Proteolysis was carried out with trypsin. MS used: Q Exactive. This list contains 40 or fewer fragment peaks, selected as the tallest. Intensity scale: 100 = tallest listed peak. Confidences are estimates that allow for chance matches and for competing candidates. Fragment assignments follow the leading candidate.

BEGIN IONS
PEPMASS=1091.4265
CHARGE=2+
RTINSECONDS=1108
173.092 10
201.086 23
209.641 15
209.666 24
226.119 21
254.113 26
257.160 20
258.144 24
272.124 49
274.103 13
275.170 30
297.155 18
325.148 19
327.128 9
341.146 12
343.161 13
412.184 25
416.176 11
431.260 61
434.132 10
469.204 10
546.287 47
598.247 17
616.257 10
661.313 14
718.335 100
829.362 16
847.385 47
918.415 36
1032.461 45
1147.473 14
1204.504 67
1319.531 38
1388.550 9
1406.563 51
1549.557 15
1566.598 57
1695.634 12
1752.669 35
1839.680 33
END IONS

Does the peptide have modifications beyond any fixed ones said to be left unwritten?
Yes, report carbamidomethylation on C8.

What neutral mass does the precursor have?
Applying (m/z − 1.00728) × 2 yields 2180.838 Da.

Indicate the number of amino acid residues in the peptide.
A total of 22 residues.

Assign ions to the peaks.
y2 +QK 275.170 | y4 +GV 431.260 | y5 +D 546.287 | y6 +D 661.313 | y7 +G 718.335 | y8 +E 847.385 | y9 +A 918.415 | y10 +N 1032.461 | y11 +D 1147.473 | y12 +G 1204.504 | y13 +D 1319.531 | y14 +S 1406.563 | y15 +C[Carbamidomethyl] 1566.598 | y16 +E 1695.634 | y17 +G 1752.669 | y18 +S 1839.680 | b2 +EA 201.086 | b3 +A 272.124 | b4 +A 343.161 | b7 +SGE 616.257 | y2-H2O 257.160 | y2-NH3 258.144 | y8-H2O 829.362 | y14-H2O 1388.550 | y15-NH3 1549.557 | b3-H2O 254.113 | b4-H2O 325.148 | b5-H2O 412.184 | b6-H2O 469.204 | b7-H2O 598.247 | a2 173.092 | internal SGE 274.103 | internal SGEC[Carbamidomethyl] 434.132

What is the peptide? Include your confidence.
EAAASGEC[Carbamidomethyl]SDGDNAEGDDGVQK, probability 99%

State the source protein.
Uncharacterized protein (TGGT1_233340, S7V3P8), residues 271 to 292.

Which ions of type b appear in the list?
b2, b3, b4 and b7.

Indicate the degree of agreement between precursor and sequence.
The mass error is -0.7 ppm, as the calculated m/z is 1091.4273.